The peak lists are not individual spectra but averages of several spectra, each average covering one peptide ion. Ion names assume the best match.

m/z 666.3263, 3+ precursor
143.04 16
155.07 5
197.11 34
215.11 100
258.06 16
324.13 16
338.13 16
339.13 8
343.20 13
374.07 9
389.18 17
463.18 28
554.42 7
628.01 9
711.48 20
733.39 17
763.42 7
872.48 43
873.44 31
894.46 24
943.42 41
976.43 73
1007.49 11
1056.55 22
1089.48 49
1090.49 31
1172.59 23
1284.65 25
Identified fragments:
mz,ion
872.48,y7
943.42,y8
463.18,y8-H2O(2+)
1284.65,y11
1056.55,y9
711.48,y12(2+)
628.01,b11(2+)
554.42,b10-H2O(2+)
Peptide: SM[Oxidation]EDPHLDLAEIENIVR (90%)
Formula: C84H137N23O31S
Theoretical neutral mass: 1995.9572 Da
Matched intensity: 28%

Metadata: The sample comes from Zea mays. Which fragmentation method? HCD. Fragment m/z values are accurate only to about 0.5.